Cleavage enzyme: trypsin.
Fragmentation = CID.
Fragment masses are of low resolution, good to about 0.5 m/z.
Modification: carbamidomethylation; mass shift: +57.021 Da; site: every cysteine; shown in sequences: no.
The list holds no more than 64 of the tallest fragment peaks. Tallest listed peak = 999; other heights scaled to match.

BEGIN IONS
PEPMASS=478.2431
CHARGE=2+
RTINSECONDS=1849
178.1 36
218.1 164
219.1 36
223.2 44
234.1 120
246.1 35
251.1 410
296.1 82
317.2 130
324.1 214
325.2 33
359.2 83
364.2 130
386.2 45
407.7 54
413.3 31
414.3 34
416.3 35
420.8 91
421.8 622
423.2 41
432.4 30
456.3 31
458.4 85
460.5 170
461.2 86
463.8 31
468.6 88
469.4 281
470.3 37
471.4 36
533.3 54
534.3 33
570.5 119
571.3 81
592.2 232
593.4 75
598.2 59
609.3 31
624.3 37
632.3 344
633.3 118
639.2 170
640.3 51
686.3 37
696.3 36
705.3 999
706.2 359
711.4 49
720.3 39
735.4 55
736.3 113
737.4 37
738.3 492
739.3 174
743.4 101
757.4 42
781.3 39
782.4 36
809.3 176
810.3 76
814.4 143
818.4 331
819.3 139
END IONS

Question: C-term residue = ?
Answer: The residue is lysine (K).

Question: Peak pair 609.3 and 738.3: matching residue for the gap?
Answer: gap=129.0; residue=glutamate (E); residue mass=129.0

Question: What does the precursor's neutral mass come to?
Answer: Applying (m/z − 1.00728) × 2 yields 954.472 Da.

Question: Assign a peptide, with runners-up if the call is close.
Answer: HWVWEAK
Match probability: 0.99

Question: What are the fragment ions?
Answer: 738.3 is b5, 632.3 is y5, 818.4 is y6, 469.4 is p-H2O(2+), 324.1 is b2, 809.3 is b6, 739.3 is b5+i, 218.1 is y2, 819.3 is y6+i, 633.3 is y5+i, 296.1 is a2, 810.3 is b6+i, 533.3 is y4, 423.2 is b3, 781.3 is a6, 720.3 is b5-H2O, 609.3 is b4

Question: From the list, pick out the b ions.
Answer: b2, b3, b4, b5 and b6.